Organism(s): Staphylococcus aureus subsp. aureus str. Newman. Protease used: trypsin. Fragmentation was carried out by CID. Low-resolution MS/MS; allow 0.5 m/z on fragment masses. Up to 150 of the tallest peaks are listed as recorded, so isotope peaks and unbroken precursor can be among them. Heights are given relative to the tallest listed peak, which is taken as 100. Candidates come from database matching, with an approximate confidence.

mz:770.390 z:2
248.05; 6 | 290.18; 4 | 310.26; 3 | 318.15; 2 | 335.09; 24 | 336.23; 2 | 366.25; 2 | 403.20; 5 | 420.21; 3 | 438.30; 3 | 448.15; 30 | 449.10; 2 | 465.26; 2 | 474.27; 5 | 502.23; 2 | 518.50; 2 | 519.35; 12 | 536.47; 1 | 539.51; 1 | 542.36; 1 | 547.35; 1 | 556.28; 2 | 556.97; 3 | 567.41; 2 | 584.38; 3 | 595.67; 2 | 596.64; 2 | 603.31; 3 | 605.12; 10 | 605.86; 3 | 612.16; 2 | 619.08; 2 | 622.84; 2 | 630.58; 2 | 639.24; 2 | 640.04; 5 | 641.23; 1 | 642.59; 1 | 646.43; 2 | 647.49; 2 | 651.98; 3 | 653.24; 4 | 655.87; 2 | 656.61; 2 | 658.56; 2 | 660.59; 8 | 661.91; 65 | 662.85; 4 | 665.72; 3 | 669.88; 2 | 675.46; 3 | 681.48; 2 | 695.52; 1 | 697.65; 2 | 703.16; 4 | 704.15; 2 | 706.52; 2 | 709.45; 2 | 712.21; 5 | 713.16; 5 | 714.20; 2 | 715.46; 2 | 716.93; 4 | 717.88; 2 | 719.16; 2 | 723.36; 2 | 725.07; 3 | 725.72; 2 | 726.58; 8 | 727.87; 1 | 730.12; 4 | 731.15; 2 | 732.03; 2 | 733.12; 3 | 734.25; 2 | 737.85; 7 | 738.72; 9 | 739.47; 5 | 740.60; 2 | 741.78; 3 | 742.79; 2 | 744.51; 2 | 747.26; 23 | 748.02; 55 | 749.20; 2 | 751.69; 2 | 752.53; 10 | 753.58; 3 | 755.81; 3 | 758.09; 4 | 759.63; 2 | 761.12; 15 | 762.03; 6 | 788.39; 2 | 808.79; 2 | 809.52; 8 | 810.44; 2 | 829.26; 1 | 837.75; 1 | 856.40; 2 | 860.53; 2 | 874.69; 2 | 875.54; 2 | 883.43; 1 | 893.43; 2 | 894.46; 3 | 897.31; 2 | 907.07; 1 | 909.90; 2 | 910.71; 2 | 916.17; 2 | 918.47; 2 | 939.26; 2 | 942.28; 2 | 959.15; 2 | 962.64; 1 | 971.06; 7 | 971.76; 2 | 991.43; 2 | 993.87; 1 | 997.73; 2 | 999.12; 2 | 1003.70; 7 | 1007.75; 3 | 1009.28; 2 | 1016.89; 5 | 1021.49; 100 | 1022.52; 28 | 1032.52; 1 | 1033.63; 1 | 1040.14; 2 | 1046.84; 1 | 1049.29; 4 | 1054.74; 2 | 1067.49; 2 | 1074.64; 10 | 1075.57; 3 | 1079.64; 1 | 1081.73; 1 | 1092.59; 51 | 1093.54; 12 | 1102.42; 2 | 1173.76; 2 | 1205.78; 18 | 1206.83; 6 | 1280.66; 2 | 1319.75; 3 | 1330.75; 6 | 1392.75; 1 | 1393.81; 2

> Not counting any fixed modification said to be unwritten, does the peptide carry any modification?
Yes, it is modified: carbamidomethylation on the N-terminus.

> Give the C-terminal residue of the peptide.
Lysine, i.e. K.

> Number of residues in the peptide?
A total of 12 residues.

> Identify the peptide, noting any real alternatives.
(+57.02)-YNLAPDELEKYK, 90%

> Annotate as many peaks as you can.
* 310.26 = y2
* 438.30 = y3
* 567.41 = y4
* 809.52 = y6
* 1021.49 = y8
* 1092.59 = y9
* 1205.78 = y10
* 1319.75 = y11
* 660.59 = y11++
* 335.09 = b2
* 448.15 = b3
* 519.35 = b4
* 1393.81 = b11
* 318.15 = b2-NH3
* 1074.64 = y9-H2O or a9
* 761.12 = parent-H2O++
* 449.10 = b3 13C
* 810.44 = y6 13C
* 1022.52 = y8 13C
* 1093.54 = y9 13C
* 1206.83 = y10 13C

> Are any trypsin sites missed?
After K10; 1 in total.

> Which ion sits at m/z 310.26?
The ion observed at m/z 310.26 is y2. It represents the last 2 residues (YK), charge 1+.